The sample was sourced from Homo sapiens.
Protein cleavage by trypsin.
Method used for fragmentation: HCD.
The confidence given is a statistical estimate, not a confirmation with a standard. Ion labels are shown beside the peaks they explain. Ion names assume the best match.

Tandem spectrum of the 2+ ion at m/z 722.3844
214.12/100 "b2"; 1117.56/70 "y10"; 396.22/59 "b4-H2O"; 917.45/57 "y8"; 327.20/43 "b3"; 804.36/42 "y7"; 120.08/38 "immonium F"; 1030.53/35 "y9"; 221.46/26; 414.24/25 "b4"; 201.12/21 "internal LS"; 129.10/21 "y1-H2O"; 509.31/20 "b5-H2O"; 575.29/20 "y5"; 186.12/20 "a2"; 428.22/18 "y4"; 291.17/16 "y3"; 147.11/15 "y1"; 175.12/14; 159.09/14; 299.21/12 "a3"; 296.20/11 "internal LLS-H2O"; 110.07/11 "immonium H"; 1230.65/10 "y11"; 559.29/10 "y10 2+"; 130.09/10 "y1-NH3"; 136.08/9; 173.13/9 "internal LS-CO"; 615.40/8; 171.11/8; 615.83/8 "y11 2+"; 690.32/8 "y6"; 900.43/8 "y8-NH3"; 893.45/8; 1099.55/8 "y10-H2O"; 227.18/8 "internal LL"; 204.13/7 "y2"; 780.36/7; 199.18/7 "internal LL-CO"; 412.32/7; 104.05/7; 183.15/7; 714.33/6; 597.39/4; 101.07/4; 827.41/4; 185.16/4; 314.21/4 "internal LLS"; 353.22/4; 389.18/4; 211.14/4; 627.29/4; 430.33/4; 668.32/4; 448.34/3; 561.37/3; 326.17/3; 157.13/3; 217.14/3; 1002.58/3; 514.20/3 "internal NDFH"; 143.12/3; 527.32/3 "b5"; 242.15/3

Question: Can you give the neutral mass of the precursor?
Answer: Evaluating 2 × (m/z − 1.00728) gives 1442.754 Da.

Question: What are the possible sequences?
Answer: {"(carb)-GLLSLLNDFHSGK": "99%"}

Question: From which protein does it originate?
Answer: Coiled-coil domain-containing protein 28A (CCDC28A, Q8IWP9), residues 181 to 193.

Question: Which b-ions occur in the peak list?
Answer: b2, b3, b4 and b5.

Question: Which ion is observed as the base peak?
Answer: m/z 214.12 is labelled b2, which refers to the first 2 residues (GL), charge 1+.

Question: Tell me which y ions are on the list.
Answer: y1, y2, y3, y4, y5, y6, y7, y8, y9, y10 and y11.